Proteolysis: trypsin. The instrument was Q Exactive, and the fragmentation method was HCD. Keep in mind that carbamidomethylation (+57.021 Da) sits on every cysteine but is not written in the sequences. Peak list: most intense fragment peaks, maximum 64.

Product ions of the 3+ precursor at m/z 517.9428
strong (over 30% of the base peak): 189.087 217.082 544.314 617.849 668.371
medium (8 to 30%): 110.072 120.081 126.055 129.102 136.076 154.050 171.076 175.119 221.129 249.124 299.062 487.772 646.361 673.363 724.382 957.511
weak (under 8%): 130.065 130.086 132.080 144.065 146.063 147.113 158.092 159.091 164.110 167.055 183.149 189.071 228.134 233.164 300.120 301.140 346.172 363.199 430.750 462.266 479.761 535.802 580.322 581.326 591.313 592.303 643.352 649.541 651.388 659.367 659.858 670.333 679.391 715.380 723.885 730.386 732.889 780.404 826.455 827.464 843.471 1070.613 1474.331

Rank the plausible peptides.
SETFINLREVSTR, 0.99

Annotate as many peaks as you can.
y1 175.119, y3 363.199, y4 462.266, y5 591.313, y7(2+) 430.750, y8(2+) 487.772, y9(2+) 544.314, y10(2+) 617.849, y11(2+) 668.371, y12(2+) 732.889, b2 217.082, y1-NH3 158.092, y3-NH3 346.172, y6-NH3 730.386, y7-NH3 843.471, y8-NH3 957.511, y9-NH3(2+) 535.802, y11-H2O(2+) 659.367, y11-NH3(2+) 659.858, y12-H2O(2+) 723.885, y12-NH3(2+) 724.382, b3-H2O 300.120, a2 189.087, int TF-CO 221.129, int IN 228.134, int TF 249.124, immonium F 120.081

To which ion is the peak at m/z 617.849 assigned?
You are looking at y10(2+) at m/z 617.849, which corresponds to the last 10 residues (FINLREVSTR), charge 2+.

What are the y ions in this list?
y1, y3, y4, y5, y7, y8, y9, y10, y11 and y12.

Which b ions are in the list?
b2.